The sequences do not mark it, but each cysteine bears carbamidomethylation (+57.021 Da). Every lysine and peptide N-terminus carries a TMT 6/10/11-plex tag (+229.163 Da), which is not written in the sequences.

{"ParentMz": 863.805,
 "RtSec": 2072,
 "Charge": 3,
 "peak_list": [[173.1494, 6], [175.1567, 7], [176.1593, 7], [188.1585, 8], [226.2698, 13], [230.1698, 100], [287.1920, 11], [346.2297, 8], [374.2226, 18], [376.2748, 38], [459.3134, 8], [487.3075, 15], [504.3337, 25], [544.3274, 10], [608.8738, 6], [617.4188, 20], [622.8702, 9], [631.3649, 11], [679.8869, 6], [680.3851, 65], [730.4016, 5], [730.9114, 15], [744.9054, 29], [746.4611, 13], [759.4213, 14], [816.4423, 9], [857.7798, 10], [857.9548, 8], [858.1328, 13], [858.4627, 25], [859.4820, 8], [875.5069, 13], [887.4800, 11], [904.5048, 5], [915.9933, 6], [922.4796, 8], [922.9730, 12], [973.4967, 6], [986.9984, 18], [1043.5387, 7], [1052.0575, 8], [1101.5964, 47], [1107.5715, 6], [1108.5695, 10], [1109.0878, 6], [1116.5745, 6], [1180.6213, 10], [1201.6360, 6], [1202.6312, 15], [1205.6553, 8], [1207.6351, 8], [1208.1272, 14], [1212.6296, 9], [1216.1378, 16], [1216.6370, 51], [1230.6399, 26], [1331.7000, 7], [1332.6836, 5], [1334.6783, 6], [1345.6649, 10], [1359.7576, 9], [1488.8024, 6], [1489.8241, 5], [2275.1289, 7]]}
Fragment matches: tag ion = 230.1698, b1 = 287.1920, a2 = 346.2297, b2 = 374.2226, y1 = 376.2748, a3 = 459.3134, b3 = 487.3075, y2 = 504.3337, b4 = 544.3274, y3 = 617.4188, b9^2 = 622.8702, b5 = 631.3649, b10^2 = 680.3851, b11^2 = 744.9054, y4 = 746.4611, b6 = 759.4213, b7 = 816.4423, b13^2 = 857.9548, precursor-NH3^3 = 858.1328, precursor-NH3^3+i = 858.4627, a8 = 859.4820, y5 = 875.5069, b8 = 887.4800, y12^2 = 915.9933, b14^2 = 922.4796, b14^2+i = 922.9730, b15^2 = 986.9984, b16^2 = 1043.5387, y15^2 = 1052.0575, y7 = 1101.5964, b17^2 = 1107.5715, y8-H2O = 1212.6296, y8 = 1230.6399, y9 = 1345.6649, b10 = 1359.7576, b11 = 1488.8024
Match: GSLGSQGAKDEPEEELQK, 0.99
Formula: C102[13C]12H188N25[15N]3O39; Monoisotopic mass: 2588.3902 Da; Intensity explained: 70%; Bonds covered: 16 of 17; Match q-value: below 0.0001; Observed mass: 2588.393 Da; Order not fixed by the main ion series: P12-E13

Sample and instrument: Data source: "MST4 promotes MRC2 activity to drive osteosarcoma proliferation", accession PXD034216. The sample originates from Homo sapiens. Sample details: strain: SaOS-2; material: osteosarcoma cells; tmt mix: MST4 overexpression and empty vector control, three replicates each. Cleaved with trypsin. Fragmentation was carried out by HCD, with Orbitrap Fusion as the instrument.